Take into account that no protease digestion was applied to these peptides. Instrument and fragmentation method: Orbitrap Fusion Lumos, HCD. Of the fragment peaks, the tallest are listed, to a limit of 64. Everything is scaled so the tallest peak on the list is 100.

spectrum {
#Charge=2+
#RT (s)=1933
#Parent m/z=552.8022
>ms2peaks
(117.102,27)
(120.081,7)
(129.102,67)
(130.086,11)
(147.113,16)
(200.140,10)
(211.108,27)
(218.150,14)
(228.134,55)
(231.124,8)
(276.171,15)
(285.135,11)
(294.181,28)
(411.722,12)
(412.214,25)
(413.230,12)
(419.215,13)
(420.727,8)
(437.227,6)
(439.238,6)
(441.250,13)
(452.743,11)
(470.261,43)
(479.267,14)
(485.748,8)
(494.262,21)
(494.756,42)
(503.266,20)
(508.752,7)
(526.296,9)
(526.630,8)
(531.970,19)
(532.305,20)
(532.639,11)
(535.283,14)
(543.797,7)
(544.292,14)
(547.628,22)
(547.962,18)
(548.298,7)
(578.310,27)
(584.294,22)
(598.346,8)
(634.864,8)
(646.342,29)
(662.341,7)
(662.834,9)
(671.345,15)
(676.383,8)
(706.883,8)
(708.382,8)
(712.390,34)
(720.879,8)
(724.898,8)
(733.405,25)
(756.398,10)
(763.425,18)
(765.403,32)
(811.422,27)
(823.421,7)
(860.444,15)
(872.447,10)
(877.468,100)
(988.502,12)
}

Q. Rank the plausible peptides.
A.
1. VQNGKHFKF, very strong, 99%

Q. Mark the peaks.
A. F immonium (120.081), a2 (200.140), b2-NH3 (211.108), b2 (228.134), y2-H2O (276.171), internal HF (285.135), y2 (294.181), internal KHF (413.230), internal NGKH (437.227), y7++ (439.238), y3 (441.250), b8++ (470.261), y8-NH3++ (494.756), y8++ (503.266), prec-H2O++ (543.797), prec-NH3++ (544.292), y4 (578.310), b6-H2O (646.342), y6 (763.425), b7 (811.422), y7-NH3 (860.444), y7 (877.468), y8-NH3 (988.502)

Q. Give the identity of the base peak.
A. The ion y7 accounts for m/z 877.468: the last 7 residues (NGKHFKF), charge 1+.

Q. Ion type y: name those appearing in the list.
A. y2, y3, y4, y6, y7 and y8.

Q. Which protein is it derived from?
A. Fatty acid-binding protein, liver (FABP1, P07148), residues 42 to 50.